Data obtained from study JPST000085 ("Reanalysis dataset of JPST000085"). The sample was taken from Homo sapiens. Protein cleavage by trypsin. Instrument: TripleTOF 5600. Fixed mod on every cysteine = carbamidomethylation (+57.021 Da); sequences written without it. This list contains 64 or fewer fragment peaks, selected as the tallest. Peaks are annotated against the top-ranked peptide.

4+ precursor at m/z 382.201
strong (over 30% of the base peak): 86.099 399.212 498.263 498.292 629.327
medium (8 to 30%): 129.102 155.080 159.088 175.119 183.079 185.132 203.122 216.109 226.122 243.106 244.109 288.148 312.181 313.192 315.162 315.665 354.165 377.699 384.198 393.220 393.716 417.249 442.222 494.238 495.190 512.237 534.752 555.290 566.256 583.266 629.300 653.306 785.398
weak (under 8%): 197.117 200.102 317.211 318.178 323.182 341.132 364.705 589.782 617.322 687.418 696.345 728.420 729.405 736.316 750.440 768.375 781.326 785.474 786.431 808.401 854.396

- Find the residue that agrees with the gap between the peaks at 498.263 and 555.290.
  The observed gap, 57.027, agrees with the residue mass of glycine (G), 57.021.

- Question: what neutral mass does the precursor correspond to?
  Neutral mass: 1524.775 Da; formula: (m/z − 1.00728) × 4.

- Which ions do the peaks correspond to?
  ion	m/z
y1	175.119
y2	312.181
y3	399.212
y5	629.327
y5^2	315.162
y7	785.398
b2	185.132
b3	313.192
b5	498.263
b6	555.290
y7-17	768.375
y7-18^2	384.198
precursor-18^4	377.699
internal-AQ	200.102
internal-GW	244.109
L/I immonium	86.099

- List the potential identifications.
  LAQANGWGVMVSHR 99%